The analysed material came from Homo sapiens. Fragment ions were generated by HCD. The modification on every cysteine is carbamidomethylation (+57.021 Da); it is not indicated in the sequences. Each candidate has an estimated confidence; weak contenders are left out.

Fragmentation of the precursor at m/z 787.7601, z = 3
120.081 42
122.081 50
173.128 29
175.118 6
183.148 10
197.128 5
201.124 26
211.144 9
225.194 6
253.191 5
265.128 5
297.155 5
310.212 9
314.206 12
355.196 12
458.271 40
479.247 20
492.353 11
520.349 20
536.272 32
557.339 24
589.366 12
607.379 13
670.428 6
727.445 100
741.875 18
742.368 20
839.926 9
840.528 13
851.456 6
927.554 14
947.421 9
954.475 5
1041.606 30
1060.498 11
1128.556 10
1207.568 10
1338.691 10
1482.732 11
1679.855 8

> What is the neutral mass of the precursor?
2360.258 Da, the result of (m/z minus 1.00728) times 3.

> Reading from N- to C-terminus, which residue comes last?
R, arginine.

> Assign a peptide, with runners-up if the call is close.
TVLTTDNSDLFINSIGIVPSVR
Estimated probability: 99%
Lower-ranked matches: none in contention

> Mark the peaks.
y7: 727.445
immonium F: 120.081
y4: 458.271
y10: 1041.606
a2: 173.128
b2: 201.124
y5: 557.339
y9: 927.554
y8: 840.528
b3: 314.206
b10: 1060.498
b11: 1207.568
int(IVP): 310.212
b9: 947.421
y1: 175.118
y6: 670.428
int(VP): 197.128

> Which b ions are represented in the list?
b2, b3, b9, b10 and b11.

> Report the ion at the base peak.
The ion at m/z 727.445 is y7, corresponding to the last 7 residues (GIVPSVR), charge 1+.

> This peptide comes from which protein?
Prenylcysteine oxidase 1 (PCYOX1, Q9UHG3), residues 369 to 390.

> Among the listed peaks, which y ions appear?
y1, y4, y5, y6, y7, y8, y9 and y10.